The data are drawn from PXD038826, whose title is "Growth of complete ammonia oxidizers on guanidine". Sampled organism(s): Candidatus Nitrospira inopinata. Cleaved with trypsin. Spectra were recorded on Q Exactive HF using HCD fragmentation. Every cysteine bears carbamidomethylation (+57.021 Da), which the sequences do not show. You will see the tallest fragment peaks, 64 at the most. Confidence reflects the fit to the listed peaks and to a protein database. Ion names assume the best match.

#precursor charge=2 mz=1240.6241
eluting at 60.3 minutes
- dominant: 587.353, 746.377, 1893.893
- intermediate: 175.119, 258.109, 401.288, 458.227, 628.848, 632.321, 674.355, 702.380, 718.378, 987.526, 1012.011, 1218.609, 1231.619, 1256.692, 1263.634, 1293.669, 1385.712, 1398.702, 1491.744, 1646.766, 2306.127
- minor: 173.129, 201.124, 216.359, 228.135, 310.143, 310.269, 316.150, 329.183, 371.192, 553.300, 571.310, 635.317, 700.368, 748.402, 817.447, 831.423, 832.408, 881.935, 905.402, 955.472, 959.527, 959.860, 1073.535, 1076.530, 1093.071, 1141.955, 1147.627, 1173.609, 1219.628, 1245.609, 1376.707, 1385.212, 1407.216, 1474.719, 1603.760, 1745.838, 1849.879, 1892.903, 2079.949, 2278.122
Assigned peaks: y1 +R 175.12 | y3 +LL 401.29 | y5 +GE 587.35 | y6 +D 702.38 | y7 +E 831.42 | y8 +R 987.53 | y10 +FE 1263.63 | y10^2 632.32 | y12 +LD 1491.74 | y12^2 746.38 | y14^2 +GD 832.41 | y15^2 +V 881.94 | y16^2 +F 955.47 | y17^2 +L 1012.01 | y18^2 +E 1076.53 | b2 +TV 201.12 | b3 +Q 329.18 | b4 +E 458.23 | b5 +L 571.31 | b6 +F 718.38 | b7 +V 817.45 | b16 1893.89 | b18 +GE 2079.95 | b20 +LL 2306.13 | y12-17 1474.72 | y14-17 1646.77 | y15-17 1745.84 | y16-17 1892.90 | b5-18 553.30 | b6-18 700.37 | a2 173.13 | a20 2278.12 | p-18^2 1231.62 | int. VQ 228.14 | int. QE 258.11 | int. QEL 371.19
ID: TVQELFVGDLDFEREDGELLR
Probability correct: 99%
Modifications: none | Chemical formula: C109H170N28O38 | Precursor mass error: +4.3 ppm | Backbone bonds with an ion: 14 of 20 | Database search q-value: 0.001 | From protein: Bacterioferritin (bfrA, A0A0S4KWQ3) | Observed mass: 2479.234 Da